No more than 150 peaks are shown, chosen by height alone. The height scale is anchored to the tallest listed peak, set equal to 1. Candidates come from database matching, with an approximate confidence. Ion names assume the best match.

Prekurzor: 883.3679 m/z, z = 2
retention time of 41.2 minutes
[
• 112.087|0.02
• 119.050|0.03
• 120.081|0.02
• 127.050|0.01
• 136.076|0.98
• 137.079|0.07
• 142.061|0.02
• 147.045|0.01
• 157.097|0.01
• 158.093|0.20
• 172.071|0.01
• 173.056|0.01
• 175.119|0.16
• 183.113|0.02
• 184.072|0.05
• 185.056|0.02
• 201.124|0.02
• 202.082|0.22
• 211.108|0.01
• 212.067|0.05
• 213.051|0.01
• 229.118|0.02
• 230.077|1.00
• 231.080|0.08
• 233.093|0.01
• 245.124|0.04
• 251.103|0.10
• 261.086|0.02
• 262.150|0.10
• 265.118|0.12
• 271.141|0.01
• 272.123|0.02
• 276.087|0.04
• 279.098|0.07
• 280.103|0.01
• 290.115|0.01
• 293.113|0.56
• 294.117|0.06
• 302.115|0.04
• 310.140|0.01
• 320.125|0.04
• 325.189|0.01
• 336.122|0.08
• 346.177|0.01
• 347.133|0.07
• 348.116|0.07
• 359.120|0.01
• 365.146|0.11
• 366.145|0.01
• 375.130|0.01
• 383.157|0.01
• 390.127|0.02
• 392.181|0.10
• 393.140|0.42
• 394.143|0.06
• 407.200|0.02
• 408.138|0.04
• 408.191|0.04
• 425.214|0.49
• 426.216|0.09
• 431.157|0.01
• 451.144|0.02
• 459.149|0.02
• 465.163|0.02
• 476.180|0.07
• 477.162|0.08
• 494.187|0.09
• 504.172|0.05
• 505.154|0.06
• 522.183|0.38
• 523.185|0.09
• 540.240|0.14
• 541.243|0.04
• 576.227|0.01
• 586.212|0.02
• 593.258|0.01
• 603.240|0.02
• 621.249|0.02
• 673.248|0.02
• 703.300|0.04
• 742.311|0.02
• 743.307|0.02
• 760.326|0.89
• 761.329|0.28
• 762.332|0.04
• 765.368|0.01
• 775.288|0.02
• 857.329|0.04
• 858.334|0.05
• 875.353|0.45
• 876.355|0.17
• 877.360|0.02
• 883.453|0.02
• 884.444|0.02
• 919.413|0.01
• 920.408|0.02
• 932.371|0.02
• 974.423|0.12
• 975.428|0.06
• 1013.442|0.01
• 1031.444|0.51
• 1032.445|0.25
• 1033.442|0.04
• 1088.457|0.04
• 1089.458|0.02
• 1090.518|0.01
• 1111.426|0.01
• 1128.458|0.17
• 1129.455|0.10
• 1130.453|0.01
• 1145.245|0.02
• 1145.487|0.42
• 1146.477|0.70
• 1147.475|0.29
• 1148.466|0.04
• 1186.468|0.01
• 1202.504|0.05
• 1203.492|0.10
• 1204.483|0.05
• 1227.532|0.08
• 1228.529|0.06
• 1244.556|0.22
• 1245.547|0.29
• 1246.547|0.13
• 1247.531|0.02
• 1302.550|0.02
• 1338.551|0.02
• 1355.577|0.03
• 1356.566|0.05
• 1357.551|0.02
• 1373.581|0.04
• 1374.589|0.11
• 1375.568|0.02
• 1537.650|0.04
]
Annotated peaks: 112.087 (imm(R-NH3)) | 136.076 (imm(Y)) | 137.079 (imm(Y) iso1) | 157.097 (GV internal) | 158.093 (y1-NH3) | 172.071 (NG internal) | 173.056 (DG internal) | 175.119 (y1) | 201.124 (EV-CO internal) | 202.082 (a2) | 211.108 (EV-H2O internal) | 212.067 (b2-H2O) | 229.118 (EV internal) | 230.077 (b2) | 231.080 (b2 iso1) | 233.093 (YS-H2O internal) | 245.124 (y2-NH3) | 251.103 (YS internal) | 262.150 (y2) | 265.118 (YE-CO internal) | 271.141 (VNG internal) | 272.123 (GVD internal) | 279.098 (DY internal) | 280.103 (DY internal iso1) | 293.113 (YE internal) | 294.117 (YE internal iso1) | 365.146 (a3) | 375.130 (b3-H2O) | 390.127 (DYE-H2O internal) | 392.181 (YEV internal) | 393.140 (b3) | 394.143 (b3 iso1) | 407.200 (y3-H2O) | 408.138 (DYE internal) | 408.191 (y3-NH3) | 425.214 (y3) | 426.216 (y3 iso1) | 451.144 (DGYD internal) | 494.187 (a4) | 504.172 (b4-H2O) | 522.183 (b4) | 523.185 (b4 iso1) | 540.240 (y4) | 541.243 (y4 iso1) | 593.258 (a5) | 603.240 (b5-H2O) | 621.249 (b5) | 703.300 (y5) | 742.311 (y6-H2O) | 743.307 (y6-NH3) | 760.326 (y6) | 761.329 (y6 iso1) | 762.332 (y6 iso2) | 775.288 (b7-NH3) | 858.334 (y7-NH3) | 875.353 (y7) | 876.355 (y7 iso1) | 877.360 (y7 iso2) | 974.423 (y8) | 975.428 (y8 iso1) | 1031.444 (y9) | 1032.445 (y9 iso1) | 1033.442 (y9 iso2) | 1128.458 (y10-NH3) | 1129.455 (y10-NH3 iso1) | 1130.453 (y10-NH3 iso2) | 1145.487 (y10) | 1227.532 (y11-NH3) | 1228.529 (y11-NH3 iso1) | 1244.556 (y11) | 1355.577 (y12-H2O) | 1356.566 (y12-NH3)
Peptide call: (cam)-GDYEVNGVDGYDYSR 45%; or GD(cam)YEVNGVDGYDYSR 25%

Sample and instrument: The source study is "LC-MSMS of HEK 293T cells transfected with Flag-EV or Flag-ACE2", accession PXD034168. organism=Homo sapiens. Recorded for this sample: strain: HEK293T; material: cell lysate; genotype: Flag-ACE2 overexpression; treatment: bait: Flag-ACE2; extract: anti-FLAG M2 immunoprecipitation, whole gel lane. Digested with trypsin. Spectra were acquired by HCD fragmentation; the instrument was Q Exactive HF.